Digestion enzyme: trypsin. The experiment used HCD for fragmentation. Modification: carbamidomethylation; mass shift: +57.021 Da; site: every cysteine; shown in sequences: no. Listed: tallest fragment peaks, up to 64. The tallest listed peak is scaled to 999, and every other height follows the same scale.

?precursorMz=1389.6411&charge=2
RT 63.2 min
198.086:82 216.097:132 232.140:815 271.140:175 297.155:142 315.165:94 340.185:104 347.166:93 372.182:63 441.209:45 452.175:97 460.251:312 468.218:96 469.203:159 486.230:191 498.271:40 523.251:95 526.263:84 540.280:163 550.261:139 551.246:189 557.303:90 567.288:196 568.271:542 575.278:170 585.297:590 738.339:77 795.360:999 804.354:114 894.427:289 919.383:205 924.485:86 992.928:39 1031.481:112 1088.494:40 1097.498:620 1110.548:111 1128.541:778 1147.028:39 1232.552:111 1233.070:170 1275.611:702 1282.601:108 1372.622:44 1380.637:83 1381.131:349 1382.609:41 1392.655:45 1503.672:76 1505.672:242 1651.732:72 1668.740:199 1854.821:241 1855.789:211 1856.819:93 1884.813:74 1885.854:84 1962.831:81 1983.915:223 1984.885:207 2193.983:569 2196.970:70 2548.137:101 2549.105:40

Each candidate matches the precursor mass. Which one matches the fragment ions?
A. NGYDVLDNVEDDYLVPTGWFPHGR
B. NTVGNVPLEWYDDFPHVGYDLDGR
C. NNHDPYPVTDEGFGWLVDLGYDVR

B, sequence NTVGNVPLEWYDDFPHVGYDLDGR.

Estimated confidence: confident, 99%
Annotation: 198.086: b2-H2O, 216.097: b2, 232.140: y2, 271.140: internal-VGN, 297.155: b3-H2O, 315.165: b3, 340.185: internal-PLE, 347.166: y3, 372.182: b4, 460.251: y4, 468.218: b5-H2O, 469.203: b5-NH3, 486.230: b5, 526.263: internal-PLEW, 557.303: a6, 567.288: b6-H2O, 568.271: b6-NH3, 575.278: y5, 585.297: b6, 738.339: y6, 795.360: y7, 804.354: internal-PLEWYD, 894.427: y8, 919.383: y15-NH3^2, 924.485: b9, 1031.481: y9, 1088.494: y18-H2O^2, 1097.498: y18^2, 1110.548: b10, 1128.541: y10, 1147.028: y19^2, 1232.552: y21^2, 1275.611: y11, 1372.622: y12-H2O, 1380.637: precursor-H2O^2, 1381.131: precursor-NH3^2, 1503.672: b13, 1505.672: y13, 1668.740: y14, 1854.821: y15, 1983.915: b17, 2193.983: y18